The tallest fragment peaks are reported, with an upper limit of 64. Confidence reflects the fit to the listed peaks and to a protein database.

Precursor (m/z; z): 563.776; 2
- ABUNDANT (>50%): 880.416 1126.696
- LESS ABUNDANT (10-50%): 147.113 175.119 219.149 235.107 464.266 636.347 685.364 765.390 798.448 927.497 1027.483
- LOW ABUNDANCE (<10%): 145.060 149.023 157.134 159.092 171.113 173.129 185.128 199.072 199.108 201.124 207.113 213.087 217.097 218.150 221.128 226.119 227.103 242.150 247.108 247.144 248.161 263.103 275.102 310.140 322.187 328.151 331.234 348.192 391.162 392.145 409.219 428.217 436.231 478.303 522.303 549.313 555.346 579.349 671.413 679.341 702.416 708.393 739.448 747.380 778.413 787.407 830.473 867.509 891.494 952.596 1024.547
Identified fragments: SL-CO internal (173.129) | y1 (175.119) | SL internal (201.124) | a2 (219.149) | FD-CO internal (235.107) | b2 (247.144) | FD internal (263.103) | y2 (322.187) | FDE internal (392.145) | y3 (436.231) | y4 (549.313) | y5 (636.347) | y6-H2O (747.380) | y6 (765.390) | y7 (880.416) | y8 (1027.483)
Peptide candidates:
1. VFDESLNFR, fairly high, 90%
Modifications: none
Elemental formula: C51H75N13O16
Backbone bonds with an ion: 8 of 8
Protein's organism: Mus musculus
Neutral mass: 1125.537 Da

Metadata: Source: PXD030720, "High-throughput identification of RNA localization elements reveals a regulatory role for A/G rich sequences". Organism: Mus musculus. Sample details: material: RNA pull-down eluate from differentiated neuronal cell lysate; extract: desthiobiotinylated RNA affinity purification. The digesting enzyme was trypsin. Mass spectrometer used: Q Exactive HF. Where isotope peaks gave a fragment's charge, it was converted to its singly charged m/z.